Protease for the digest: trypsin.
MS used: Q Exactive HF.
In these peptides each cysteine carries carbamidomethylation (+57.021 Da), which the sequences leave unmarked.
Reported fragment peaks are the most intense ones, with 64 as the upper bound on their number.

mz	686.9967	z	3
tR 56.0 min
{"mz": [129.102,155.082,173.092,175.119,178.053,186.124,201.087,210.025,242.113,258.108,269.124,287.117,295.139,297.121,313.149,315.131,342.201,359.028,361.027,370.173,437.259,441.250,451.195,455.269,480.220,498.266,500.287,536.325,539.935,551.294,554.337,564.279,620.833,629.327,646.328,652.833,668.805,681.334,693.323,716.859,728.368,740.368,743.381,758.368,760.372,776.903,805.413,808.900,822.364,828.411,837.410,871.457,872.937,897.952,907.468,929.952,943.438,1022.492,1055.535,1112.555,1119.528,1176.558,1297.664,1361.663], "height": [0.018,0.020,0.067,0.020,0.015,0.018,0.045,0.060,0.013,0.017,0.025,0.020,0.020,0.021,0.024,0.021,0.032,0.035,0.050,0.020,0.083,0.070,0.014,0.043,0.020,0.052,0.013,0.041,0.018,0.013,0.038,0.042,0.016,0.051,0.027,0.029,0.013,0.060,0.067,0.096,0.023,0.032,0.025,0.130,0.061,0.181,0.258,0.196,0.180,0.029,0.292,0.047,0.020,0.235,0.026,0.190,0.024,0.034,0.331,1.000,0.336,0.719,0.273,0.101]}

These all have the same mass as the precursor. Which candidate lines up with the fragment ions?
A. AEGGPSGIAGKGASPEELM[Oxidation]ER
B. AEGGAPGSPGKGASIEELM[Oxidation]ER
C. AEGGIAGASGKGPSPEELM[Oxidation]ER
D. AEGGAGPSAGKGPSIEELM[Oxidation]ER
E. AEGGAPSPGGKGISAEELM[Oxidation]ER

Final answer: D, AEGGAGPSAGKGPSIEELM[Oxidation]ER.

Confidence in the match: firm
Annotated peaks: y1 175.119; y3 451.195; y4 564.279; y5 693.323; y6 822.364; y8 1022.492; y9 1119.528; y10 1176.558; y11++ 652.833; y12 1361.663; y12++ 681.334; y13++ 716.859; y14++ 760.372; y15++ 808.900; y16++ 837.410; y17++ 872.937; y19++ 929.952; b2 201.087; b3 258.108; b4 315.131; y5-CH4SO 629.327; y6-CH4SO 758.368; y7-CH4SO 871.457; y9-CH4SO 1055.535; y10-CH4SO 1112.555; y11-CH4SO++ 620.833; y12-CH4SO 1297.664; y15-CH4SO++ 776.903; y16-CH4SO++ 805.413; y16-H2O++ 828.411; y19-CH4SO++ 897.952; b4-H2O 297.121; a2 173.092; internal GP 155.082; internal GK 186.124; internal GPS 242.113; internal AGPS 313.149; internal PSAGKG 498.266